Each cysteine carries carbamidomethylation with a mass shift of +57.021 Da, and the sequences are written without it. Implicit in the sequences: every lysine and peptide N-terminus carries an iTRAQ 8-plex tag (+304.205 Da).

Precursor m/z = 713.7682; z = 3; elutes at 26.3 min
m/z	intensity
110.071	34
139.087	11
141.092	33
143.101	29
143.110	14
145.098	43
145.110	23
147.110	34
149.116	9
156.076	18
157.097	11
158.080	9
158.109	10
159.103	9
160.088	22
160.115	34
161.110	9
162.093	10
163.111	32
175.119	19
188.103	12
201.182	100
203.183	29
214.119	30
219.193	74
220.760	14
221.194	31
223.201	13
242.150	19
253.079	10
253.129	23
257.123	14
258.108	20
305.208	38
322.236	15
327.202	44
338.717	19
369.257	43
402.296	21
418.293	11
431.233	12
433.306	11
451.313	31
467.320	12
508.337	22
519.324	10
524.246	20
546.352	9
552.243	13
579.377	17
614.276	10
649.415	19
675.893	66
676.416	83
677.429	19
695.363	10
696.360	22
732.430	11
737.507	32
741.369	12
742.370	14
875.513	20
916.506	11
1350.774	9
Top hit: KPVGTGSDLPAGK
Estimated confidence: 99%
Other possibilities: none in contention
Mods: only the fixed ones
Theoretical neutral mass: 2138.2827 Da
Precursor error: +0.0 ppm
Bonds covered: 8 of 12
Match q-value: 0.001
Organism: Penaeus vannamei
Observed mass: 2138.283 Da
Termini: one end was not made by the enzyme
Peak annotations:
110.071	34	n/a
139.087	11	n/a
141.092	33	n/a
143.101	29	n/a
143.110	14	n/a
145.098	43	n/a
145.110	23	n/a
147.110	34	n/a
149.116	9	n/a
156.076	18	n/a
157.097	11	n/a
158.080	9	n/a
158.109	10	n/a
159.103	9	n/a
160.088	22	n/a
160.115	34	n/a
161.110	9	n/a
162.093	10	n/a
163.111	32	n/a
175.119	19	n/a
188.103	12	n/a
201.182	100	n/a
203.183	29	n/a
214.119	30	n/a
219.193	74	n/a
220.760	14	n/a
221.194	31	n/a
223.201	13	n/a
242.150	19	n/a
253.079	10	n/a
253.129	23	n/a
257.123	14	n/a
258.108	20	n/a
305.208	38	tag ion
322.236	15	n/a
327.202	44	n/a
338.717	19	y4++
369.257	43	b1++
402.296	21	n/a
418.293	11	n/a
431.233	12	n/a
433.306	11	y1-H2O
451.313	31	y1
467.320	12	b3++
508.337	22	y2
519.324	10	n/a
524.246	20	n/a
546.352	9	b5++
552.243	13	n/a
579.377	17	y3
614.276	10	n/a
649.415	19	n/a
675.893	66	b8++
676.416	83	y4
677.429	19	n/a
695.363	10	n/a
696.360	22	n/a
732.430	11	b9++
737.507	32	b1
741.369	12	n/a
742.370	14	n/a
875.513	20	n/a
916.506	11	n/a
1350.774	9	b8

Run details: In terms of species, the sample is from Penaeus vannamei. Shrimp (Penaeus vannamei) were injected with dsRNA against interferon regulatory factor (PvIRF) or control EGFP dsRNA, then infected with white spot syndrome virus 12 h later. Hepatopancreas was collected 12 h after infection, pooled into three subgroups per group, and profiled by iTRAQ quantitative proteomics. Sample details: material: hepatopancreas; treatment: white spot syndrome virus infection; time: 12 h post infection. For digestion, trypsin was used. The measurements were made on Q Exactive HF.